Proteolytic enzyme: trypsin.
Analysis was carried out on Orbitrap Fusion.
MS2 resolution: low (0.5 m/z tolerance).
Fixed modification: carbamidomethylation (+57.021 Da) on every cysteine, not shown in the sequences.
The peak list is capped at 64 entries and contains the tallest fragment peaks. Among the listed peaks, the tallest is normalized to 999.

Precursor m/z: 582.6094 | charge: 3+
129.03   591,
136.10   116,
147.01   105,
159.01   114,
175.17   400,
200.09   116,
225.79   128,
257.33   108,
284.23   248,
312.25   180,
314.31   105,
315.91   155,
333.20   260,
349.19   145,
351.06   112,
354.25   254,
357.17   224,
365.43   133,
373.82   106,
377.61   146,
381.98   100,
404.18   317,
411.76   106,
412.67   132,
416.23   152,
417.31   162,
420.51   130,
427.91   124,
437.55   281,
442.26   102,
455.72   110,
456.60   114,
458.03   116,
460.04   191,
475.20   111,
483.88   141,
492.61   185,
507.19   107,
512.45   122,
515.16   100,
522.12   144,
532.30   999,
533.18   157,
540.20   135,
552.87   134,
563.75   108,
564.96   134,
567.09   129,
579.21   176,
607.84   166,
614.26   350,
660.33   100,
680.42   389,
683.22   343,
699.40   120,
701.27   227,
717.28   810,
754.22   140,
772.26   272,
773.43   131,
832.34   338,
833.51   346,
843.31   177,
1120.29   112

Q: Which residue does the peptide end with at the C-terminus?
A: Arginine, R.

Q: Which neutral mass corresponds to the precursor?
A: In daltons, 1744.806, from (m/z − 1.00728) × 3.

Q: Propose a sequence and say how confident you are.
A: KEGGGGGASAAADGGAGAAASR (0.99)

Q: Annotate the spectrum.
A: [(175.17, "y_1"), (333.20, "y_3"), (404.18, "y_4"), (475.20, "y_5"), (532.30, "y_6"), (533.18, "y_6 13C"), (607.84, "b_16(2+)"), (614.26, "b_8"), (660.33, "y_8"), (683.22, "b_9-H2O"), (701.27, "b_9"), (717.28, "y_9"), (772.26, "b_10"), (773.43, "b_10 13C"), (832.34, "y_10"), (843.31, "b_11")]

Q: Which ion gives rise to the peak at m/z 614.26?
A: m/z 614.26: b_8, the first 8 residues (KEGGGGGA), charge 1+.

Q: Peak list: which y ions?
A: y1, y3, y4, y5, y6, y8, y9 and y10.